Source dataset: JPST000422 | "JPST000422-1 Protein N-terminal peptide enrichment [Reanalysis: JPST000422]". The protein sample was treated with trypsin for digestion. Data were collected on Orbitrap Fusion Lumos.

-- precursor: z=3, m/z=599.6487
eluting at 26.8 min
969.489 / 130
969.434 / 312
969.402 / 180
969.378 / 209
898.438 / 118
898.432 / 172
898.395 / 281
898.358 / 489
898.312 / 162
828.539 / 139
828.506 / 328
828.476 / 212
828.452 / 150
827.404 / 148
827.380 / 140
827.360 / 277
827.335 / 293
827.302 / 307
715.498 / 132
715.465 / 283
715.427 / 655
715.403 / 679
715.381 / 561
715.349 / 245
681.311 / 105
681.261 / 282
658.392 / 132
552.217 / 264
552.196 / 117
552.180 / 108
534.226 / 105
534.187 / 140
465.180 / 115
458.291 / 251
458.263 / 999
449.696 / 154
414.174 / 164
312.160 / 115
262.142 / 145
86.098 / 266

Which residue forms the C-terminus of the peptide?
Lysine (K)

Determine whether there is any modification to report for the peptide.
Yes, this peptide has cyclisation to pyroglutamate on the N-terminus.

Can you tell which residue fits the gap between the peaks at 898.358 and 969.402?
Difference 71.044, in line with alanine (A) (residue mass 71.037).

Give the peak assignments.
* 262.142 = y2 +DK
* 458.263 = y4 +PV
* 658.392 = y6 +SL
* 715.403 = y7 +G
* 828.476 = y8 +L
* 465.180 = b4
* 552.196 = b5 +S
* 827.335 = b7 +FQ
* 414.174 = b7 2+
* 898.358 = b8 +A
* 449.696 = b8 2+
* 969.402 = b9 +A
* 715.381 = y14-H2O 2+
* 534.187 = b5-H2O
* 681.261 = b6-H2O
* 312.160 = int. PVD
* 86.098 = imm. L/I

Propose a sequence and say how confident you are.
(pyro)-QHTDSFQAALGSLPVDK
ID confidence: 99%
Not ruled out: none

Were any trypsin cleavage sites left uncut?
Missed cleavages: none.

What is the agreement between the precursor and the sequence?
Theoretical m/z = 599.6320, thus error = +27.9 ppm.